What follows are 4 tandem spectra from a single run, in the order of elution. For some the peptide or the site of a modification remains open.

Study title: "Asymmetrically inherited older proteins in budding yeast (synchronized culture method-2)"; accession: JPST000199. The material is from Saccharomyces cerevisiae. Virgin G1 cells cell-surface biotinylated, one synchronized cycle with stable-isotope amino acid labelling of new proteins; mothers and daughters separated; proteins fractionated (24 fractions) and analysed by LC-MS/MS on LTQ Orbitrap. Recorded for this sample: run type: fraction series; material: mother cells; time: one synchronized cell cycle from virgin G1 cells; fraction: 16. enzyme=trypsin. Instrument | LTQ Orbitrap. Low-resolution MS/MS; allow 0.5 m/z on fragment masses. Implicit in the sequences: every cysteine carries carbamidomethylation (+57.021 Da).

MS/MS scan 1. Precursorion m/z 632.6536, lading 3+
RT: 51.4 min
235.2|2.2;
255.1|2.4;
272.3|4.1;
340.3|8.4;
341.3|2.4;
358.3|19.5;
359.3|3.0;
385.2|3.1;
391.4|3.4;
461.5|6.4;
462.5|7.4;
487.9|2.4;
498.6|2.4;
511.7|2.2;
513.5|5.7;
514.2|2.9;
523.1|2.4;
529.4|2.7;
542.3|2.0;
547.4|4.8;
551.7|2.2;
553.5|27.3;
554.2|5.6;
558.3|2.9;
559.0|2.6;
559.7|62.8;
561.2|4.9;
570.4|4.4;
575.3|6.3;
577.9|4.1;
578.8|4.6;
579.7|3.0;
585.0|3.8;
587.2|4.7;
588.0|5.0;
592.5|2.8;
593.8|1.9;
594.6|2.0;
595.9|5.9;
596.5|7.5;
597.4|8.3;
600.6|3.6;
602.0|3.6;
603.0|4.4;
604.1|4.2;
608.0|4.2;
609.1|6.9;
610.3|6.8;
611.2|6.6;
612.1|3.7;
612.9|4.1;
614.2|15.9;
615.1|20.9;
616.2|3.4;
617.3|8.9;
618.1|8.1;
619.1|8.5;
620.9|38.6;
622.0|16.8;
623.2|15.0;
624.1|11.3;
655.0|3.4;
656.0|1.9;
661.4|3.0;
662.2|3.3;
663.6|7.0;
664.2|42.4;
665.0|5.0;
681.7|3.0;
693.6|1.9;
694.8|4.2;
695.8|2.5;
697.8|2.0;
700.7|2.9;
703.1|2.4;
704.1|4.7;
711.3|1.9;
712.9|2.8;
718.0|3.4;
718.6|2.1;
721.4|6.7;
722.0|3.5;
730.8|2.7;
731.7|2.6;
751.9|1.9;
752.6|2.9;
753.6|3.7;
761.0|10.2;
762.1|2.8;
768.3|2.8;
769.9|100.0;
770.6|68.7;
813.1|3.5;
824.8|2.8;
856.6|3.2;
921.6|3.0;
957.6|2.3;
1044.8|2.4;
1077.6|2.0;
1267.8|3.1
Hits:
* YGHPDGPQSTSHGIALPR(+6.02) 99%
PTMs: a heavy SILAC label on R18 | Mass error: +0.4 ppm
Fragment assignments:
b3-H2O: 340.3
b3: 358.3
b3 iso1: 359.3
y3: 391.4
y4: 462.5
y16-H2O+++ or b5-NH3: 553.5
y16+++: 559.7
b5: 570.4
y13++: 664.2
y15-H2O++: 761.0
y15++: 769.9
y8: 856.6
y9: 957.6
y10: 1044.8

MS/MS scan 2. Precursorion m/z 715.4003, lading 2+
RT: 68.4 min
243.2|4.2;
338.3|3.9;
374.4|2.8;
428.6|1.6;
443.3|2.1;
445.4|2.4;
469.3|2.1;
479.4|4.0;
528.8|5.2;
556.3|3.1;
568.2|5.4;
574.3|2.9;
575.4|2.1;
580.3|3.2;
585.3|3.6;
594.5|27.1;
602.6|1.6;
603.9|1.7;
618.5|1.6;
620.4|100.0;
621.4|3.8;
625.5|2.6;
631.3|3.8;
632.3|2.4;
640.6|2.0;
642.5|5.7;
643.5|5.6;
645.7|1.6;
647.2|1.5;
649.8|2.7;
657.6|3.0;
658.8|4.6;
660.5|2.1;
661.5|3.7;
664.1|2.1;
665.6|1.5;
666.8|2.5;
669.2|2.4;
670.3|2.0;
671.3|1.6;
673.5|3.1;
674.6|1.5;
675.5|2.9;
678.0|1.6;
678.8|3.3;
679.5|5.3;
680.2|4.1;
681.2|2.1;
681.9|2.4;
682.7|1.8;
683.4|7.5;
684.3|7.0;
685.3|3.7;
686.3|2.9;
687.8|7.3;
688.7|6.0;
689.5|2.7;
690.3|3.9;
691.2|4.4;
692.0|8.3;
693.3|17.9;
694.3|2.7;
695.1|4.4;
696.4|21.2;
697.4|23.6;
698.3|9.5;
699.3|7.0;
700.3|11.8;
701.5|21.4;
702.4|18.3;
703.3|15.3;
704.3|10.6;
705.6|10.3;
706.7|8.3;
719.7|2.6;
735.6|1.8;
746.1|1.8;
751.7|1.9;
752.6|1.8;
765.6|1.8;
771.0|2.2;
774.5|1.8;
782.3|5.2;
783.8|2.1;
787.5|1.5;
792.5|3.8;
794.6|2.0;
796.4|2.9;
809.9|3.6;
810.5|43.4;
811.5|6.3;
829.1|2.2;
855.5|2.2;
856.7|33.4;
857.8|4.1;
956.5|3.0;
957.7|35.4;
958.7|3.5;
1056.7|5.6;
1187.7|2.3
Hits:
* IEMVTHVPSALAR(+6.02) 99%
PTMs: a heavy SILAC label on R13 | Mass error: +0.4 ppm
Fragment assignments:
b2: 243.2
b5-H2O: 556.3
b5: 574.3
y11++: 594.5
y6: 620.4
y6 iso1: 621.4
a6: 683.4
b6-H2O: 693.3
b6-H2O iso1: 694.3
y7-H2O: 701.5
b7-H2O: 792.5
b7: 810.5
b7 iso1: 811.5
y8: 856.7
y8 iso1: 857.8
y9: 957.7
y9 iso1: 958.7
y10: 1056.7
y11: 1187.7

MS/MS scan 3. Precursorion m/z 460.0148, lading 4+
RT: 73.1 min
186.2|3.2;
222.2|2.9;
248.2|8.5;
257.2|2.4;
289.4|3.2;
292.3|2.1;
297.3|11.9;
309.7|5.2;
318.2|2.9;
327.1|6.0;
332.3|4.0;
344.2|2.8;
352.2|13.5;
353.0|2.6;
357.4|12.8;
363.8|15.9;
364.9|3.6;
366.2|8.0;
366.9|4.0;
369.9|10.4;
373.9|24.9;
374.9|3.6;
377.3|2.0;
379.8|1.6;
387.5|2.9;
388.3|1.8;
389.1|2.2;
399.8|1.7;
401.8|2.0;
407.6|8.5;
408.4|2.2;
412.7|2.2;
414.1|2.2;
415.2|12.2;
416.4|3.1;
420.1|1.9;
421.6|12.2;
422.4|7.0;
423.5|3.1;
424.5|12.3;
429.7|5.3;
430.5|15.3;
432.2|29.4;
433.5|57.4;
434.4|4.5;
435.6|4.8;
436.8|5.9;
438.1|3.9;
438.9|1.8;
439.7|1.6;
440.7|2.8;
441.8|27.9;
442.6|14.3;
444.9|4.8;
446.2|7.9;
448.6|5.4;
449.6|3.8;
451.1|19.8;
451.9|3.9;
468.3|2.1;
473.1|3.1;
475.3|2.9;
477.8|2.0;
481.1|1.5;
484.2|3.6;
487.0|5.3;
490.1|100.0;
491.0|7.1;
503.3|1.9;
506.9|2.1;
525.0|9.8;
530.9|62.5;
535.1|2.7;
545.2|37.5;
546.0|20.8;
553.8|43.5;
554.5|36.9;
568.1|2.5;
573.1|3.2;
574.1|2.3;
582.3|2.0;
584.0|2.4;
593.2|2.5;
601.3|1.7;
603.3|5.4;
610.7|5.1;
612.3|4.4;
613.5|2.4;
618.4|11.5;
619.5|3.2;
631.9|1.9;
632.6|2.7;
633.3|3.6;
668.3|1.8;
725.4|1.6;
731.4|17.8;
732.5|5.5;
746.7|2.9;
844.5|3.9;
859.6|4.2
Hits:
* LK(+6.02)PASDIQILYDHGVR(+6.02) 98%
PTMs: a heavy SILAC label on K2 and a heavy SILAC label on R16 | Mass error: +0.2 ppm
Fragment assignments:
b2: 248.2
y9+++: 369.9
y10+++: 407.6
b8++: 430.5
y7++: 433.5
y8++: 490.1
y14+++: 530.9
y9++: 553.8
b6: 618.4
b6 iso1: 619.5
b7: 731.4
b7 iso1: 732.5
b8: 859.6

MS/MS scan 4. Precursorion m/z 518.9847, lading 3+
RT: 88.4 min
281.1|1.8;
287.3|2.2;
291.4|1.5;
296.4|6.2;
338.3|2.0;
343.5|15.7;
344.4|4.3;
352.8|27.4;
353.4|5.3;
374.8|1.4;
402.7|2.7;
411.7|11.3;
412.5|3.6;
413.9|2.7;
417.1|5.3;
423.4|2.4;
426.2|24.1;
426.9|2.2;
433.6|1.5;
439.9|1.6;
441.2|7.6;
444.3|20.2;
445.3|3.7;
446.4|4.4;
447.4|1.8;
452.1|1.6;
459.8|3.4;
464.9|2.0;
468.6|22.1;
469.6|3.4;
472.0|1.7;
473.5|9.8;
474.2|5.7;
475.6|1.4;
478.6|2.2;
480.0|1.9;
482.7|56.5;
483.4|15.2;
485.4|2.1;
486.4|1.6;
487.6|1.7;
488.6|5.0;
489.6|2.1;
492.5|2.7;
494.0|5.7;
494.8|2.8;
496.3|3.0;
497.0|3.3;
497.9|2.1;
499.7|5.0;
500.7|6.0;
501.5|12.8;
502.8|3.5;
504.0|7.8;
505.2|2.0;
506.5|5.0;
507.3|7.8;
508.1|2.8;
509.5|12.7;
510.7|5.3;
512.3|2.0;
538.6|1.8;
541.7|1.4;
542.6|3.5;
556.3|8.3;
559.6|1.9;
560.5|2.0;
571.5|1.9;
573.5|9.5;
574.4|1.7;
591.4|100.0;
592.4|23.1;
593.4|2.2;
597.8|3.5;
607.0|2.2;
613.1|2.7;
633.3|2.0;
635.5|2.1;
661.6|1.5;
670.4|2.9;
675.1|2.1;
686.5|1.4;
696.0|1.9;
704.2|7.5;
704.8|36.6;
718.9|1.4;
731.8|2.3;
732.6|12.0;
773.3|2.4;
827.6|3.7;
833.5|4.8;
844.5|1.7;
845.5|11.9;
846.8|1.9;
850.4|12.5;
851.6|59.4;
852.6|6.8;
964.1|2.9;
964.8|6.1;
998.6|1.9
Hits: not identified